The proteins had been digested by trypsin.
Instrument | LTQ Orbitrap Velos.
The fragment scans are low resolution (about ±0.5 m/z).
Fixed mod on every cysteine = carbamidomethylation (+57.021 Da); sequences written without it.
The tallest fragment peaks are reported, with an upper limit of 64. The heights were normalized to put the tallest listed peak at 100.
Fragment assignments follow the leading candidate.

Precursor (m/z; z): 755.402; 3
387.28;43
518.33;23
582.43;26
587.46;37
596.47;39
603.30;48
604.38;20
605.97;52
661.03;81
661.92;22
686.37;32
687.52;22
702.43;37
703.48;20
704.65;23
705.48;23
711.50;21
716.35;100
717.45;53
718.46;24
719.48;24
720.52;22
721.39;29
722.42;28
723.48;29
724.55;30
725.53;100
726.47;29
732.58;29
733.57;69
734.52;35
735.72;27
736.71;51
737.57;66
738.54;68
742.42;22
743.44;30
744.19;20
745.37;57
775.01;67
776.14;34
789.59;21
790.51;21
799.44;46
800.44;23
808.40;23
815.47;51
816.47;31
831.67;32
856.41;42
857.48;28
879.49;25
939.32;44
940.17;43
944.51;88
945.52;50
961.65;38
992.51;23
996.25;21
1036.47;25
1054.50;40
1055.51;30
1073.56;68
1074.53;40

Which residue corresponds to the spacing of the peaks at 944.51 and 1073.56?
The difference is 129.05, which corresponds to glutamate (E), residue mass 129.04.

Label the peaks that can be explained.
716.35 (y6), 725.53 (b13(2+)), 944.51 (y8), 661.03 (b12(2+)), 733.57 (y13(2+)), 1073.56 (y9), 775.01 (b14(2+)), 717.45 (y6 iso1), 605.97 (y10(2+)), 815.47 (y7), 736.71 (y19(3+)), 945.52 (y8 iso1), 603.30 (y5), 799.44 (b7), 939.32 (b17(2+)), 387.28 (y3), 856.41 (b8), 1054.50 (b10), 1074.53 (y9 iso1), 596.47 (b11(2+)), 961.65 (y17(2+)), 686.37 (b6), 831.67 (b15(2+)), 816.47 (y7 iso1), 1055.51 (b10 iso1), 857.48 (b8 iso1), 1036.47 (b19-18(2+) or b10-18), 800.44 (b7 iso1), 996.25 (b18(2+)), 604.38 (y5 iso1)

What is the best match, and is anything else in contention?
  GERPFVLGPTHEEVITDLVR (99%)

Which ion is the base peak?
The m/z 716.35 peak is y6, meaning the last 6 residues (ITDLVR), charge 1+.

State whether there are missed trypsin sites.
Zero.

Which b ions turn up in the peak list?
b6, b7, b8, b10, b11, b12, b13, b14, b15, b17 and b18.